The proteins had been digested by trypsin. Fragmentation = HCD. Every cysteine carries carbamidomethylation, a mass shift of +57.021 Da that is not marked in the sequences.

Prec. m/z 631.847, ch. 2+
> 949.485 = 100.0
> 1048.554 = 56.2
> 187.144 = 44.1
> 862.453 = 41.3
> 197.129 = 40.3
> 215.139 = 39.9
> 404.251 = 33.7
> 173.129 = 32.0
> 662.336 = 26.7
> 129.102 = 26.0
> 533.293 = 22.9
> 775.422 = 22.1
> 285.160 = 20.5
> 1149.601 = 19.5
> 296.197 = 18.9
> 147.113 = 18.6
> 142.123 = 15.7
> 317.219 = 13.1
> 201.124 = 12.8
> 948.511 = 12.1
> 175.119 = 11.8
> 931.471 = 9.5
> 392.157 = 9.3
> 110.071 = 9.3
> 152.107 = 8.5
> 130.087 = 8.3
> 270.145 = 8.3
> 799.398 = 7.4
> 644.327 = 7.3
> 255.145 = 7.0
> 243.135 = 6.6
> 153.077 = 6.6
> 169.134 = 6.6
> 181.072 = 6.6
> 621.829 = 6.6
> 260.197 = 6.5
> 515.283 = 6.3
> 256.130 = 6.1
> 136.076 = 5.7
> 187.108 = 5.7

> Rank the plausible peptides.
LTVSSLQ(deam)ESGLK
Match probability: 0.99

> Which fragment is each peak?
129.102 = y1-H2O | 130.087 = y1-NH3 | 147.113 = y1 | 173.129 = internal-TV-CO | 187.108 = internal-VS | 187.144 = a2 | 197.129 = b2-H2O | 201.124 = internal-TV | 215.139 = b2 | 243.135 = internal-LQ(deam) | 260.197 = y2 | 296.197 = b3-H2O | 317.219 = y3 | 404.251 = y4 | 515.283 = y5-H2O | 533.293 = y5 | 644.327 = y6-H2O | 662.336 = y6 | 775.422 = y7 | 862.453 = y8 | 931.471 = y9-H2O | 949.485 = y9 | 1048.554 = y10 | 1149.601 = y11

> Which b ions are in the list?
b2.